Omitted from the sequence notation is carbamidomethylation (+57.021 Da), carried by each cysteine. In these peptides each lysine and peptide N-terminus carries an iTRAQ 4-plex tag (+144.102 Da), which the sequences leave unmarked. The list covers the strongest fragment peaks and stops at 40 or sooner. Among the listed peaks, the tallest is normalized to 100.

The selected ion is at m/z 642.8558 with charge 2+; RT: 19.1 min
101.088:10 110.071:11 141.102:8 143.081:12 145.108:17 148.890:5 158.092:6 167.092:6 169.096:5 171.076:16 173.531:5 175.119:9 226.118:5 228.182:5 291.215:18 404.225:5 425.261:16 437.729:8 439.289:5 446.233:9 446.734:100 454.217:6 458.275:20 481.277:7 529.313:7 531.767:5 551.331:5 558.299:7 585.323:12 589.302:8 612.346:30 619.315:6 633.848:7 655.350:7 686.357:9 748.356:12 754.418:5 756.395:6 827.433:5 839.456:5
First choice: ALEATTEHIR
Match probability: 99%
Mods: only the fixed ones
Formula: C52[13C]3H93N16[15N]O18
Calculated mass: 1283.6955 Da
Mass error: +1.2 ppm
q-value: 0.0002
Source protein: Talin-1 (TLN1, Q9Y490)
Protein positions: 2145-2154
Observed mass: 1283.697 Da
Peak identities:
110.07,immonium H
145.11,whole tag
158.09,y1-NH3
175.12,y1
425.26,y3
458.28,b3
529.31,b4
612.35,b5-H2O
633.85,parent-H2O++
655.35,y5
756.40,y6
827.43,y7

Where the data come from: Material from Homo sapiens was analysed. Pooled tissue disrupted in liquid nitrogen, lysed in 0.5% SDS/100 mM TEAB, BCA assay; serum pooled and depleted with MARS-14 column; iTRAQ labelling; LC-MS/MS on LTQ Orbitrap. Experimental condition: material: brain vessel tissue; groups in itraq mix: control and three intracranial aneurysm subgroups (pooled). Protease used: trypsin. Instrument: LTQ Orbitrap, HCD.